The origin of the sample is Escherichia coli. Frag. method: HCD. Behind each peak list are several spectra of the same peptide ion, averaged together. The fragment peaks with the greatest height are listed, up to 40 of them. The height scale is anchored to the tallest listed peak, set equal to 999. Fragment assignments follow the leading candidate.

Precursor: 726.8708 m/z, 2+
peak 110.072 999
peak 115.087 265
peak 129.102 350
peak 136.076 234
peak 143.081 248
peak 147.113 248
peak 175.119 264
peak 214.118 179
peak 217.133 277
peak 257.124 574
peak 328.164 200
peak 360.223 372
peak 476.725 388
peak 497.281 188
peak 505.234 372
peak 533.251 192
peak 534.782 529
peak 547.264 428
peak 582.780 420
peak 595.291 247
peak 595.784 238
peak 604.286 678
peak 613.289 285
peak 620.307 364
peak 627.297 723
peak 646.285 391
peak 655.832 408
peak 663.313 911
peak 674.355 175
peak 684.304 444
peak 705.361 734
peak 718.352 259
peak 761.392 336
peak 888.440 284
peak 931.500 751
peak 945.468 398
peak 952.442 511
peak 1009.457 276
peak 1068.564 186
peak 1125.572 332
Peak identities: 147.113 y1 | 360.223 y3 | 497.281 y4 | 761.392 y6 | 931.500 y8 | 1068.564 y9 | 534.782 y9²⁺ | 1125.572 y10 | 655.832 y12²⁺ | 143.081 b1 | 257.124 b2 | 328.164 b3 | 547.264 b10²⁺ | 604.286 b11²⁺ | 129.102 y1-H2O | 115.087 a1 | 718.352 parent-NH3²⁺ | 214.118 int(NV) | 110.072 Imm-H | 136.076 Imm-Y
Suggested sequence: [Carbamyl]-VNAGHGLTYHNVK
Assignment confidence: firm, 99%
Chemical formula: C63H97N21O19
Share of listed intensity explained: 50%
Bonds covered: 10 of 12
Source protein: Pyridoxine 5'-phosphate synthase (pdxJ, P0A794)
Position in protein: 189-201
Protein's organism: Escherichia coli